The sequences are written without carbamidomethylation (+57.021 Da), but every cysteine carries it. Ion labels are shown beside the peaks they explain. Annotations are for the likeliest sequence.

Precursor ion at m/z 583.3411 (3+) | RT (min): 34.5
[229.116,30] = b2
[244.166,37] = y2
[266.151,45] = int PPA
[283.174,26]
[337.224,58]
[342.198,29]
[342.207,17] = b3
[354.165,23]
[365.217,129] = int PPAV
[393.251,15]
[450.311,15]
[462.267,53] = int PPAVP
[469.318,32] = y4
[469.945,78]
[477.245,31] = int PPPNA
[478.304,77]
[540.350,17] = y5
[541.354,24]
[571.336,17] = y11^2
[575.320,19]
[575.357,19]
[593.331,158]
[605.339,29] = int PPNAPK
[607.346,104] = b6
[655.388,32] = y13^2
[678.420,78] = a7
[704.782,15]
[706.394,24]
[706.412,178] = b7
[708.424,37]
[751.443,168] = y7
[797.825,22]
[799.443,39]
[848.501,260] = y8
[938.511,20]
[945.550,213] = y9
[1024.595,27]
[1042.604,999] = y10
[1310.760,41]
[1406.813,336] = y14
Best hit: IDLPPAVPPPPNAPKPK
Probability correct: 0.99
PTMs: none
Theoretical neutral mass: 1747.0032 Da
Error: -1.0 ppm
Bonds covered: 11 of 16
Protein: ExbD-family protein (CCNA_00324, A0A0H3C4A4)
Protein positions: 53-69
Taxon: Caulobacter vibrioides

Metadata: The material is from Caulobacter vibrioides NA1000. The study examines how Caulobacter vibrioides delivers copper to its aa3-type and cbb3-type cytochrome c oxidases, including the roles of the FixI ATPase, the PccA chaperone, CtaG and the outer membrane receptor TccA. Label-free proteomics compared whole-cell proteomes of wild type and Cu-trafficking or oxidase mutants, and of cells grown aerobically or microaerobically in PYE medium. Recorded for this sample: strain: NA1000; material: whole cells. Protease for the digest: trypsin. MS used: timsTOF Pro.